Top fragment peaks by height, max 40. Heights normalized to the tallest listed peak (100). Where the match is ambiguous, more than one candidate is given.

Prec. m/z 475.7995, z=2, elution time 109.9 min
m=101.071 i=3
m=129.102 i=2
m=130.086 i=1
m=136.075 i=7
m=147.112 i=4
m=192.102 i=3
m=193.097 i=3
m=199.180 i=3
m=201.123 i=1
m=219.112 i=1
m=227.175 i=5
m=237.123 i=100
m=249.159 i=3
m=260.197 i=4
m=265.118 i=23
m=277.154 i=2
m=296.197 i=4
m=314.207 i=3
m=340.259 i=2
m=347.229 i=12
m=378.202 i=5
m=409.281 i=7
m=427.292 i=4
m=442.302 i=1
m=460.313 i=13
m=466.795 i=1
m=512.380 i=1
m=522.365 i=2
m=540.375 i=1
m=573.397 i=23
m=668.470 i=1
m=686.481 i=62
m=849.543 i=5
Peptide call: TYLLLSLK
Assignment confidence: confident, 99%
Runners-up: n/a
Monoisotopic mass: 949.5848 Da; Mass error: -0.4 ppm; Measured neutral mass: 949.584 Da; Order taken from the database: none
Fragment annotation: 237.123: a2; 686.481: y6; 265.118: b2; 573.397: y5; 460.313: y4; 347.229: y3; 136.075: Y immonium; 849.543: y7; 378.202: b3; 227.175: int. LL; 260.197: y2; 427.292: int. LLLS; 296.197: int. LLS-H2O; 147.112: y1; 314.207: int. LLS; 249.159: int. YL-CO; 199.180: int. LL-CO; 129.102: y1-H2O; 340.259: int. LLL; 277.154: int. YL; 668.470: y6-H2O; 130.086: y1-NH3; 466.795: precursor-H2O(2+); 201.123: int. LS; 442.302: y4-H2O

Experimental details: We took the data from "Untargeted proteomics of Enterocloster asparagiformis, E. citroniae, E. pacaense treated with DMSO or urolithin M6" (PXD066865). Experimental condition: material: cell lysate; treatment: vehicle (DMSO); time: 4 h. Protease: trypsin. Measured on Orbitrap Fusion.